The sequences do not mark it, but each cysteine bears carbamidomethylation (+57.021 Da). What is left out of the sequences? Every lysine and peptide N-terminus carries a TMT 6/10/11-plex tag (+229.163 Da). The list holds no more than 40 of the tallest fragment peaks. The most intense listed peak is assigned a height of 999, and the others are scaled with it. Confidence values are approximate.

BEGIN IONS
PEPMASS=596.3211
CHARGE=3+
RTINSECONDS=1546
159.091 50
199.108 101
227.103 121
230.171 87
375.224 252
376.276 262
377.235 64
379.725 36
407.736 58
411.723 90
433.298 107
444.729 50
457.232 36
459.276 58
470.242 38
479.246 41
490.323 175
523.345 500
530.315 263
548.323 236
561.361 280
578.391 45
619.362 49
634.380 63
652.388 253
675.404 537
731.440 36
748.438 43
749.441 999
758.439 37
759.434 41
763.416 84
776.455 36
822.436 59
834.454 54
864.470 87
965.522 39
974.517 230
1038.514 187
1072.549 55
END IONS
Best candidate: FLANM(+15.99)TDPEFK (confident, 99%)
Formula: C76[13C]8H129N15[15N]2O23S
Explained intensity: 74%
Protein: cGMP-dependent protein kinase (CPKG1, Q695H0)
Protein positions: 554-564
Measured neutral mass: 1785.941 Da
Residues the ladder does not order: none
Fragment ions: 749.44 y4, 675.40 b4, 523.35 y2, 561.36 b3, 376.28 y1, 652.39 y3, 375.22 y4++, 974.52 b7-CH4SO, 1038.51 b7, 490.32 b2, 227.10 PE internal, 199.11 PE-CO internal, 864.47 y5, 230.17 tag ion, 377.24 b1, 634.38 y3-H2O, 822.44 b5, 965.52 y6, 758.44 b5-CH4SO

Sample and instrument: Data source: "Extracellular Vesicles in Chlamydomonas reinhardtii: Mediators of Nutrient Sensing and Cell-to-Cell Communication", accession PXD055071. The sample under study is from Chlamydomonas reinhardtii. Conditions of this sample: material: extracellular vesicles from culture medium. Cleavage enzyme: trypsin. Instrument: Orbitrap Fusion (fragmentation by HCD).